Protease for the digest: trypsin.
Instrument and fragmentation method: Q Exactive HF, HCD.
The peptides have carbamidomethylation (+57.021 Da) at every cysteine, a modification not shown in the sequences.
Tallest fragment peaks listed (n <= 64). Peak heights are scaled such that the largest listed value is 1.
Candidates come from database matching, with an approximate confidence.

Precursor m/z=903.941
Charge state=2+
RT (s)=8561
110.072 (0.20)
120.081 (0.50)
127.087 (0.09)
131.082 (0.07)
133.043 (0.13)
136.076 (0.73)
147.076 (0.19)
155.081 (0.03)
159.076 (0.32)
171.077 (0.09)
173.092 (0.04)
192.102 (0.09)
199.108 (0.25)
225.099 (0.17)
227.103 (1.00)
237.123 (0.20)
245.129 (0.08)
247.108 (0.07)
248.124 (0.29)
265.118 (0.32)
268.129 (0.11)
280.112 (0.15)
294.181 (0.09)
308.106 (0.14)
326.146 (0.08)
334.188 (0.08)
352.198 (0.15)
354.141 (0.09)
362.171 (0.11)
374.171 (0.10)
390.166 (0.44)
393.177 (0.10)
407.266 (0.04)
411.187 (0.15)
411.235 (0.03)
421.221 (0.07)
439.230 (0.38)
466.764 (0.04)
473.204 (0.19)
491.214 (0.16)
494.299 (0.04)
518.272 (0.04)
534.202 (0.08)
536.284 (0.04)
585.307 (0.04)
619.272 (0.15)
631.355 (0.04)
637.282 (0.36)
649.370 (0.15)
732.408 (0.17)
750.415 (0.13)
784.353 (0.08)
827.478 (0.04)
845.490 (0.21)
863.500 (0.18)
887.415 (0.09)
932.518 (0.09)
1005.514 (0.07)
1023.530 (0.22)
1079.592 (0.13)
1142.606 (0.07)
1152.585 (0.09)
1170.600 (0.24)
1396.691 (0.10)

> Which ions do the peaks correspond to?
m/z 147.076: y2 +GA
m/z 248.124: y3 +T
m/z 411.187: y4 +Y
m/z 637.282: y6 +PE
m/z 784.353: y7 +F
m/z 352.198: b3 +ITH
m/z 439.230: b4 +S
m/z 536.284: b5 +P
m/z 649.370: b6 +L
m/z 750.415: b7 +T
m/z 863.500: b8 +I
m/z 1023.530: b9 +C
m/z 1170.600: b10 +F
m/z 1396.691: b12 +PE
m/z 393.177: y4-18
m/z 619.272: y6-18
m/z 334.188: b3-18
m/z 421.221: b4-18
m/z 518.272: b5-18
m/z 631.355: b6-18
m/z 732.408: b7-18
m/z 845.490: b8-18
m/z 1005.514: b9-18
m/z 1152.585: b10-18
m/z 411.235: a4
m/z 1142.606: a10
m/z 131.082: internal TG-28
m/z 159.076: internal TG
m/z 199.108: internal PE-28
m/z 225.099: internal HS
m/z 227.103: internal PE
m/z 237.123: internal YT-28
m/z 245.129: internal FP
m/z 247.108: internal YT-18
m/z 265.118: internal YT
m/z 280.112: internal CF-28
m/z 308.106: internal CF
m/z 326.146: internal THS
m/z 374.171: internal FPE
m/z 390.166: internal PEY
m/z 491.214: internal PEYT
m/z 534.202: internal CFPE
m/z 585.307: internal PLTIC
m/z 110.072: immonium H
m/z 120.081: immonium F
m/z 133.043: immonium C(cam)
m/z 136.076: immonium Y

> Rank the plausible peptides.
ITHSPLTICFPEYTGA
Match confidence: high, 99%

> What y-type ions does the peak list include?
y2, y3, y4, y6 and y7.

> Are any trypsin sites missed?
There are none.

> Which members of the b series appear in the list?
b3, b4, b5, b6, b7, b8, b9, b10 and b12.